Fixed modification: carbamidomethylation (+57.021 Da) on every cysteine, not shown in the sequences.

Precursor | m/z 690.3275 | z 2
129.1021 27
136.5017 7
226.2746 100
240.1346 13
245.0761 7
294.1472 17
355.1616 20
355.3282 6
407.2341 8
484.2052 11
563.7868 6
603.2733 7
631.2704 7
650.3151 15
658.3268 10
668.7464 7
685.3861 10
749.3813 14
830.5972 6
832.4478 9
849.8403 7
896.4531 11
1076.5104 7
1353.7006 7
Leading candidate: (pyro)-EKDEFVENIM(ox)K (confidence 0.70)
Labelled peaks: 294.1472: y2, 407.2341: y3, 650.3151: y5, 749.3813: y6, 896.4531: y7, 240.1346: b2, 355.1616: b3, 484.2052: b4, 631.2704: b5, 129.1021: y1-H2O, 685.3861: y6-CH4SO, 603.2733: a5, 658.3268: precursor-CH4SO++

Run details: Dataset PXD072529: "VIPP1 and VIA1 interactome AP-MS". Species in the dataset: Synechocystis sp. PCC 6803 and Chlamydomonas reinhardtii. Proteins were digested with trypsin. Fragmentation = HCD.